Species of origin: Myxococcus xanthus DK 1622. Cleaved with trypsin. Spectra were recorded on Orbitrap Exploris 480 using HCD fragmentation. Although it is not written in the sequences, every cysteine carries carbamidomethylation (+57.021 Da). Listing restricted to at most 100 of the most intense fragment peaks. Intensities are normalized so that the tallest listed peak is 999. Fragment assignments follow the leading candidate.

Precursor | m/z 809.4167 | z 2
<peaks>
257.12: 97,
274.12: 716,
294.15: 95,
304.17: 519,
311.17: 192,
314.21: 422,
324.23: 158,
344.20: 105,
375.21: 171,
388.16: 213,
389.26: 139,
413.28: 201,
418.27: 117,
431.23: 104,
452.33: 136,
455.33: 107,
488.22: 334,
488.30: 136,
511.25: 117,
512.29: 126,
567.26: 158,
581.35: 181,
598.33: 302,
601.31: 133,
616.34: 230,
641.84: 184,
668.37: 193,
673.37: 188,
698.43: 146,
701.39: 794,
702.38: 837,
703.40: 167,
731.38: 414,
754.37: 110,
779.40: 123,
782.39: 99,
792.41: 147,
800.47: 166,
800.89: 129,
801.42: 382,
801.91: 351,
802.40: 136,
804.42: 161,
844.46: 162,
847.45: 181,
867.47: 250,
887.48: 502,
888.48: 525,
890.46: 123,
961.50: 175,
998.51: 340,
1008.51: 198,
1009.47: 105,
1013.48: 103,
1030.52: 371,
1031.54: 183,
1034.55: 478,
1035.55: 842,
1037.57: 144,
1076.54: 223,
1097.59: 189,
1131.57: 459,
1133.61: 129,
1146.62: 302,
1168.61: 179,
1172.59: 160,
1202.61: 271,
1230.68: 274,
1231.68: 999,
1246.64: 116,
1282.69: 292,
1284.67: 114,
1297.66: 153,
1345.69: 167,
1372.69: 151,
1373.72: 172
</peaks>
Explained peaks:
274.12	b2
388.16	b3
418.27	y4
567.26	b5-NH3
701.39	y7
800.47	y8
887.48	y9
888.48	y9 isotope
1034.55	y10
1133.61	y11
1230.68	y12
Likeliest peptide: SWNPVFSVPADTGLK (confidence 0.99)
Chemical formula: C75H112N18O22
Theoretical neutral mass: 1616.8199 Da
Precursor mass error: -0.6 ppm
Share of listed intensity explained: 21%
Backbone bonds with an ion: 8 of 14
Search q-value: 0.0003
Protein: Molybdopterin oxidoreductase, iron-sulfur binding subunit (MXAN_6079, Q1CZF9)
Organism: Myxococcus xanthus
Neutral mass: 1616.819 Da
Residues whose order the peaks leave open: S1-W2, P9-D11, T12-K15